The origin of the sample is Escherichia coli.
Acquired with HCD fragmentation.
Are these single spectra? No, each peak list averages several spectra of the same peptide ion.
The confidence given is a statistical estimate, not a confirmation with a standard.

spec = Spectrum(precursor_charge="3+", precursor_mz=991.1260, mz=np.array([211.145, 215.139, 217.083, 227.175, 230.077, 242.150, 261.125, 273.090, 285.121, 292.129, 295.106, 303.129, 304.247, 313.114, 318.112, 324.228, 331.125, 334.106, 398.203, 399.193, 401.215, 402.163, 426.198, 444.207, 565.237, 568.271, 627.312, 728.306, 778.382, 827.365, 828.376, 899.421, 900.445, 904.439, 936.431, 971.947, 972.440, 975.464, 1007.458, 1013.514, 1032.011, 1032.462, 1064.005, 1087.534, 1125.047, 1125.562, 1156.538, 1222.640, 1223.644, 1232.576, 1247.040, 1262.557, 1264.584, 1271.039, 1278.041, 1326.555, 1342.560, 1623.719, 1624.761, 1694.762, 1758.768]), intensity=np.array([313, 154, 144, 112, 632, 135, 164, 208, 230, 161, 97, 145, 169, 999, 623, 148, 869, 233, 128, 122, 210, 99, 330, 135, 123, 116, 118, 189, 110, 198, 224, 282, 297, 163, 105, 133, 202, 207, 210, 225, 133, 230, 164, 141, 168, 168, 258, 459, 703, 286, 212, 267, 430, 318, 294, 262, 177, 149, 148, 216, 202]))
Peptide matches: {"DNTISEGQIAALAM(ox)TIFFHDM(ox)TMPER": "tentative, 40%", "DNTISEGQIAALAM(ox)TIFFHDMTM(ox)PER": "speculative, 25%", "DNTISEGQIAALAMTIFFHDM(ox)TM(ox)PER": "speculative, 25%"}
Species: Escherichia coli
What each peak is (top candidate):
mz,ion
230.077,b2+
303.129,a3+
313.114,b3-H2O+
331.125,b3+
401.215,y3+
402.163,SEGQ internal
426.198,b4-H2O+
444.207,b4+
827.365,b8-H2O+
904.439,y15-CH4SO++
936.431,y15++
971.947,y16++
972.440,y16++ isotope
975.464,y17-CH4SO++
1007.458,y17++
1032.011,y18-CH4SO++
1064.005,y18++
1087.534,b20-H2O++
1156.538,y20++
1232.576,y22-CH4SO++
1262.557,y10-CH4SO+
1264.584,y22++
1326.555,y10+
1623.719,y13-CH4SO+
1694.762,y14-CH4SO+
1758.768,y14+